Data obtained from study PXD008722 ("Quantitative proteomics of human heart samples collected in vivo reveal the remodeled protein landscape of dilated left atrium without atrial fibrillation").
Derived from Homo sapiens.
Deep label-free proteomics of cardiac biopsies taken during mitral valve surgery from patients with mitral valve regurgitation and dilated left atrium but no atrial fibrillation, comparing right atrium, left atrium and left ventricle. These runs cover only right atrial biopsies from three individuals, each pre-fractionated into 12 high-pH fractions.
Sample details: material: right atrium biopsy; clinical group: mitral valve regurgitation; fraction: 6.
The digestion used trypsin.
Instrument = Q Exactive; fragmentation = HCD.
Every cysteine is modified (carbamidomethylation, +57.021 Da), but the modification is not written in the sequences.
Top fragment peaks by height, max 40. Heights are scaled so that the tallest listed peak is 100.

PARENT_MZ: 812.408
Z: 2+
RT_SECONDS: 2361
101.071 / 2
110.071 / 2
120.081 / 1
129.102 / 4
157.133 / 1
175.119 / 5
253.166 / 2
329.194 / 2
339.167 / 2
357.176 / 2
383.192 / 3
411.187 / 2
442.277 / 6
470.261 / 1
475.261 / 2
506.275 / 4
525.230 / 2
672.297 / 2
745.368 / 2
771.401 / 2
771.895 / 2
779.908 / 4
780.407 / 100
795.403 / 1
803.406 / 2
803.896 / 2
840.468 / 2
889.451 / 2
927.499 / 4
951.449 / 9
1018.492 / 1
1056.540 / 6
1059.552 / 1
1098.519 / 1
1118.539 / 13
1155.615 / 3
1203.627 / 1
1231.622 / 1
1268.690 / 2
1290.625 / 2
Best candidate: LRACGLNFADLM(ox)AR
Chance of being right: 0.60
Runners-up: anything else - 0.40
Measured neutral mass: 1622.801 Da
Explained peaks: y1 at 175.119; y4 at 506.275; b10 at 1118.539; b11 at 1231.622; y3-CH4SO at 329.194; y4-CH4SO at 442.277; y8-CH4SO at 889.451; y10-CH4SO at 1059.552; y12-CH4SO at 1290.625; b2-NH3 at 253.166; a11 at 1203.627; prec-CH4SO^2 at 780.407; prec-H2O^2 at 803.406; prec-NH3^2 at 803.896; imm. F at 120.081